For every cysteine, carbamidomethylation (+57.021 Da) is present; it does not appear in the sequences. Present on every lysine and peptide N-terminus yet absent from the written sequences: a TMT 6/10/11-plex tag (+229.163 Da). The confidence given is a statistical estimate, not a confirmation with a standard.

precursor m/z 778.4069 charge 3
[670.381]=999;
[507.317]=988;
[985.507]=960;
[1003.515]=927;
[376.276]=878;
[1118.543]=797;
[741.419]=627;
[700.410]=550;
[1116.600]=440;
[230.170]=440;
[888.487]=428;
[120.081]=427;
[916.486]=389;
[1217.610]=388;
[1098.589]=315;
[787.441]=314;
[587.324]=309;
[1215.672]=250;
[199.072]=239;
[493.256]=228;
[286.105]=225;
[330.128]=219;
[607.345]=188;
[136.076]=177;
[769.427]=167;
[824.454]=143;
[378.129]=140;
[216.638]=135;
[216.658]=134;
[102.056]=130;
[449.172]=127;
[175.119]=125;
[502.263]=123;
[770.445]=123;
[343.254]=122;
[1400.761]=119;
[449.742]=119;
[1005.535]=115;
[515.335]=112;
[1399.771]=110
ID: not identified
Measured neutral mass: 2332.199 Da

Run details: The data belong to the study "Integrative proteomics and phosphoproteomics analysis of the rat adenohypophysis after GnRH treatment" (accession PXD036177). Origin (species): Rattus norvegicus. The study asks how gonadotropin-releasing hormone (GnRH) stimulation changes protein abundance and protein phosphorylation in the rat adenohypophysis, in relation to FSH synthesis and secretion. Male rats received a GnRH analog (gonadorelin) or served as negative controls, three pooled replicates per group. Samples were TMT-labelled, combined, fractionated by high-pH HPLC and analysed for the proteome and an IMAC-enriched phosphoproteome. The sample: material: adenohypophysis; multiplexed conditions: negative control and GnRH (gonadorelin) treated. Cleavage enzyme: trypsin. The fragmentation method was HCD, and the measurements were made on Q Exactive HF.